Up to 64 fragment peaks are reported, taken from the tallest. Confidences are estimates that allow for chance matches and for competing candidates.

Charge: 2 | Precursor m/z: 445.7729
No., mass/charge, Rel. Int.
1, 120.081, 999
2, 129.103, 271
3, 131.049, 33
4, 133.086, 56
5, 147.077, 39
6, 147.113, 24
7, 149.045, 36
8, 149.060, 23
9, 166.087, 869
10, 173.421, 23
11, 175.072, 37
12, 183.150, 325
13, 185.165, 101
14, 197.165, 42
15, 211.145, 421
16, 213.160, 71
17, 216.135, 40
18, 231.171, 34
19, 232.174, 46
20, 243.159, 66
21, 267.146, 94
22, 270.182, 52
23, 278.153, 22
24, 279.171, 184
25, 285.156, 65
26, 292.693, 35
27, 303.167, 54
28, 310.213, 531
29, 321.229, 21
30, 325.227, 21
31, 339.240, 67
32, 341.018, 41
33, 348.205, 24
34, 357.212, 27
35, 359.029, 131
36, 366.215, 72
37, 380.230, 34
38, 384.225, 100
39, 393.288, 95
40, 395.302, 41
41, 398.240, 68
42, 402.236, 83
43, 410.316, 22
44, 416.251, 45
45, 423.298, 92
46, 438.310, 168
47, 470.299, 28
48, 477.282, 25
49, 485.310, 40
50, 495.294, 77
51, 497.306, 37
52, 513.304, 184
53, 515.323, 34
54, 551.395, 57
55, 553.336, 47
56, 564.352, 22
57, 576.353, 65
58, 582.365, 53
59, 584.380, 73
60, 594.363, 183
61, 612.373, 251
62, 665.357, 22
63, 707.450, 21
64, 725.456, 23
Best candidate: NLAITVIF
Conf.: 85%
Not ruled out: other (prob. 15%)
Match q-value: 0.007
From protein: GPI transamidase subunit PIG-U (AN1_LOCUS1380, A0A654E959)
Position in protein: 474-481
Organism: Arabidopsis thaliana
Measured neutral mass: 889.531 Da
Fragment annotation:
120.081 imm. F
166.087 y1
279.171 y2
485.310 a5
495.294 b5-H2O
513.304 b5
584.380 a6
594.363 b6-H2O
612.373 b6
707.450 b7-H2O
725.456 b7

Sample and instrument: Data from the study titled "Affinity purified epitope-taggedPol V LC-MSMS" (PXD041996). The sample analysed here came from Arabidopsis thaliana. Protein cleavage by trypsin. Acquisition: HCD on Q Exactive.